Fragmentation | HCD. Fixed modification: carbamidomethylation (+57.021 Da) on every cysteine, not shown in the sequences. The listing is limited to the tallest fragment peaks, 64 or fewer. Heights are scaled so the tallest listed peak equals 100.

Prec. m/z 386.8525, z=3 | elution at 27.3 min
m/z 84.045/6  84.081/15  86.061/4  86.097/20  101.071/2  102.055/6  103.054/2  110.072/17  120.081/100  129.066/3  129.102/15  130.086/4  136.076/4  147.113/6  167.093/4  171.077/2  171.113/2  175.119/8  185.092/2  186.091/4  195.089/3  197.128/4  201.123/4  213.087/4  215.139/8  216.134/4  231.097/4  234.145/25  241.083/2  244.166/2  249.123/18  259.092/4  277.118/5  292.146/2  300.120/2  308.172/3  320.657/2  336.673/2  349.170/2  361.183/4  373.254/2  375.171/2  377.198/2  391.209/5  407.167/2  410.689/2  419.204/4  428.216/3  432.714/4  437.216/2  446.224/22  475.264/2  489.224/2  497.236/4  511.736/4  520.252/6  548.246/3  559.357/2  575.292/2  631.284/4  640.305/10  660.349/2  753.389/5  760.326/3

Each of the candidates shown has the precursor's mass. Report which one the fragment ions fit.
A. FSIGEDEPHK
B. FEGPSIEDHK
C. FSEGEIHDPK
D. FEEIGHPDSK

The answer is D.

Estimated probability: 99%
Peak annotations:
147.113 y1 +K
234.145 y2 +S
349.170 y3 +D
446.224 y4 +P
292.146 y5(2+) +H
640.305 y6 +G
320.657 y6(2+)
753.389 y7 +I
377.198 y7(2+)
277.118 b2 +FE
129.102 y1-18
130.086 y1-17
216.134 y2-18
428.216 y4-18
432.714 y8-18(2+)
497.236 y9-18(2+)
249.123 a2
167.093 internal GH-28
171.113 internal IG
185.092 internal PD-28
195.089 internal GH
213.087 internal PD
231.097 internal EE-28
241.083 internal EE-18
259.092 internal EE
300.120 internal PDS
308.172 internal IGH
407.167 internal GHPD
437.216 internal EIGH
84.045 immonium E-18
84.081 immonium K-17
86.097 immonium L/I
102.055 immonium E
110.072 immonium H
120.081 immonium F